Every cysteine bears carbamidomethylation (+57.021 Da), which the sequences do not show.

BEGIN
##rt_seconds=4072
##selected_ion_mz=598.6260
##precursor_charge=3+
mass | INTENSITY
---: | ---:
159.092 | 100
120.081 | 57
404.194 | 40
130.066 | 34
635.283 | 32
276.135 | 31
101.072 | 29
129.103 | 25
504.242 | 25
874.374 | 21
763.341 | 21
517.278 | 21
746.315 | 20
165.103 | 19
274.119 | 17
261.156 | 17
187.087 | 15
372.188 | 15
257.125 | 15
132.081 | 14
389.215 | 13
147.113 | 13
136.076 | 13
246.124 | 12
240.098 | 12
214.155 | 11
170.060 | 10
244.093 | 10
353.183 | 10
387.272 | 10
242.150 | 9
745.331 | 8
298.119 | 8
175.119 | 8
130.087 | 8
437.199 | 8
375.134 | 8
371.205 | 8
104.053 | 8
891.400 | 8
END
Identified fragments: 147.11 is y1 | 261.16 is y2 | 389.22 is y3 | 504.24 is y4 | 635.28 is y5 | 763.34 is y6 | 891.40 is y7 | 276.14 is b2 | 404.19 is b3 | 517.28 is b4 | 129.10 is y1-H2O | 130.09 is y1-NH3 | 371.21 is y3-H2O | 372.19 is y3-NH3 | 745.33 is y6-H2O | 746.32 is y6-NH3 | 874.37 is y7-NH3 | 437.20 is y7-H2O 2+ | 214.16 is internal QI-CO | 242.15 is internal QI | 244.09 is internal DQ | 246.12 is internal SW-CO | 257.13 is internal QQ | 274.12 is internal SW | 375.13 is internal QMD | 101.07 is imm. Q | 104.05 is imm. M | 120.08 is imm. F | 159.09 is imm. W
Putative IDs:
- FQQILSWQQMDQNK (firm)
Modified residues: none
Monoisotopic mass: 1792.8567 Da
Explained intensity: 80%
Bonds covered: 10 of 13
Protein: E3 ubiquitin-protein ligase LRSAM1 (LRSAM1, Q6UWE0)
Location: 428-441
Organism: Homo sapiens
Neutral mass: 1792.856 Da
Order not shown by the fragments: F1-Q2, L5-W7

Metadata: In terms of species, the sample is from Homo sapiens. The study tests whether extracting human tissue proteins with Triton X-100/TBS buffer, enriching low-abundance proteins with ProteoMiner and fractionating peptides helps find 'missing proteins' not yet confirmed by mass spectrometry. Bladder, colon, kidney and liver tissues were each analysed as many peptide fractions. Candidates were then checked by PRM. Sample conditions: material: kidney tissue; method: LC-MS/MS, Q Exactive HF. Protease used: trypsin. How were the ions fragmented? By HCD.